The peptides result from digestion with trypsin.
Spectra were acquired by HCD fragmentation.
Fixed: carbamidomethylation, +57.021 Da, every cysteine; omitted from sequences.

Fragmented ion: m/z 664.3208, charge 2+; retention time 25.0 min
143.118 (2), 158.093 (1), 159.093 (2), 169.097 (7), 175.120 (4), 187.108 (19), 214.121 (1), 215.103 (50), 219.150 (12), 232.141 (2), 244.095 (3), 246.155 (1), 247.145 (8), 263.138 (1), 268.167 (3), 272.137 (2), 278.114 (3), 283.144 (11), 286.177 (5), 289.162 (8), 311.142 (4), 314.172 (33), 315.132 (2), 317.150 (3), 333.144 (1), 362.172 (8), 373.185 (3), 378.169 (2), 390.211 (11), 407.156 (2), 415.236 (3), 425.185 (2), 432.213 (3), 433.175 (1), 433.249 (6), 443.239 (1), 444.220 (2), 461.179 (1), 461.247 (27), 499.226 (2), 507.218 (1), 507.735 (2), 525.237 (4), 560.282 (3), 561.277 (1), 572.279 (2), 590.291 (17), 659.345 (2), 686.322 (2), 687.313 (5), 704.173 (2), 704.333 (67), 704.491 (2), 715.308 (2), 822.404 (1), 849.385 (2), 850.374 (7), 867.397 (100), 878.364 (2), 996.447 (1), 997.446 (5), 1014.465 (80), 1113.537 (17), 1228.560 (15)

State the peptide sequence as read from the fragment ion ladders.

Charge 2+ and m/z 664.3208 put the neutral mass of the precursor at 1326.627 Da.

y series, read from the C-terminus, beginning at water plus a proton (19.018):
y1 175.120: +156.102 = R
y2 232.141: +57.021 = G
y3 289.162: +57.021 = G
y4 390.211: +101.049 = T
y6 590.291: +200.080 = a mass that would fit A + E
y7 704.333: +114.042 = N
y9 1014.465: +310.132 = a mass that would fit F + Y
y10 1113.537: +99.072 = V
y11 1228.560: +115.023 = D
End of the y ladder to MH+: 99.07 = V

b series, read from the N-terminus, starting from a proton (1.007):
b2 215.103: +214.096 = a mass that would fit D + V
b3 314.172: +99.069 = V
b? 867.397: +553.225 = a gap (residues unknown)

b 867.397 plus y 590.291 differs from the neutral mass plus two protons by 129.05 = E
b 867.397 plus y 390.211 differs from the neutral mass plus two protons by 71.03 = A

That gives VDV[310.132 Da]NEATGGR; these steps do not settle the rest.

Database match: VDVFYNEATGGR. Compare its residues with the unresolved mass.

310.132: FY, 310.132 by calculation
The peptide's calculated mass is 1326.620 Da.

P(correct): 99%
Peaks accounted for:
* 867.40 = b7
* 1014.47 = y9
* 704.33 = y7
* 215.10 = b2
* 314.17 = b3
* 187.11 = a2
* 590.29 = y6
* 1113.54 = y10
* 1228.56 = y11
* 219.15 = internal VF-28
* 390.21 = y4
* 283.14 = internal FY-28
* 247.15 = internal VF
* 289.16 = y3
* 362.17 = internal DVF
* 286.18 = a3
* 687.31 = y7-17
* 997.45 = y9-17
* 311.14 = internal FY
* 175.12 = y1
* 525.24 = internal DVFY
* 278.11 = internal YN
* 373.19 = y4-17
* 244.10 = internal NE
* 572.28 = y6-18
* 686.32 = y7-18
* 232.14 = y2
* 272.14 = y3-17
* 849.39 = b7-18
* 425.19 = internal FYN
* 507.74 = y9^2+
* 315.13 = internal NEA
* 444.22 = y5-17
* 407.16 = internal YNE
* 499.23 = y9-17^2+
* 996.45 = y9-18
* 158.09 = y1-17
* 443.24 = y5-18